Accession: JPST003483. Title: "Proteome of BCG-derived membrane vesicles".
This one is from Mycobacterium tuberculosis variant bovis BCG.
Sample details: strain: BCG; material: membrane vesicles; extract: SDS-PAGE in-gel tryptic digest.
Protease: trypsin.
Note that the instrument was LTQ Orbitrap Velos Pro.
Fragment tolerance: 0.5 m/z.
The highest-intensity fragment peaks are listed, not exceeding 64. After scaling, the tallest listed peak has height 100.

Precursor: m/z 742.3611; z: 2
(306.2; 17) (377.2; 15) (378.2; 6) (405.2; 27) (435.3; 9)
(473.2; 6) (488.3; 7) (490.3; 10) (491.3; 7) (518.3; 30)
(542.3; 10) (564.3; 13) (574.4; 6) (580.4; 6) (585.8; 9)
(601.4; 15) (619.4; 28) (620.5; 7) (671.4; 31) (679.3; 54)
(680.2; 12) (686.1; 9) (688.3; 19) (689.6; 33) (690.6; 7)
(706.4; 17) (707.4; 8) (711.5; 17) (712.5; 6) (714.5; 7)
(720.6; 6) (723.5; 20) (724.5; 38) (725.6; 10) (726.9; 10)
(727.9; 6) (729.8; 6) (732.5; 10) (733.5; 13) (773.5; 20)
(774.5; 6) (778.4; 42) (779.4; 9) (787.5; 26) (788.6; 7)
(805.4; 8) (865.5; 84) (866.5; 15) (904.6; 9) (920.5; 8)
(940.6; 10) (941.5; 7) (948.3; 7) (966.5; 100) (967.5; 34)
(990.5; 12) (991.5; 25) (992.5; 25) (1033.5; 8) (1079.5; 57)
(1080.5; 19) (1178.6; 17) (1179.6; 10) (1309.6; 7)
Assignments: 435.3 (y3 +EMR), 564.3 (y4 +E), 679.3 (y5 +D), 778.4 (y6 +V), 865.5 (y7 +S), 966.5 (y8 +T), 1079.5 (y9 +I), 671.4 (y11++ +YV), 405.2 (b4), 518.3 (b5 +I), 619.4 (b6 +T), 706.4 (b7 +S), 805.4 (b8 +V), 920.5 (b9 +D), 1309.6 (b12 +EEM), 948.3 (y8-H2O), 601.4 (b6-H2O), 787.5 (b8-H2O), 377.2 (a4), 490.3 (a5), 306.2 (b3 or y2), 1178.6 (y10 or b11), 733.5 (p-H2O++), 620.5 (b6 isotope), 680.2 (y5 isotope), 707.4 (b7 isotope), 779.4 (y6 isotope), 788.6 (b8-H2O isotope), 866.5 (y7 isotope), 967.5 (y8 isotope), 1080.5 (y9 isotope)
Suggested sequence: AAYVITSVDEEMR - confident, 99%
Mods: none | Theoretical neutral mass: 1482.7024 Da | Error: +3.5 ppm | Taxon: Mycobacterium tuberculosis | Neutral mass: 1482.708 Da | Peptide ends: one end was not made by the enzyme | Residues the ladder does not order: Y3-V4, E11-M12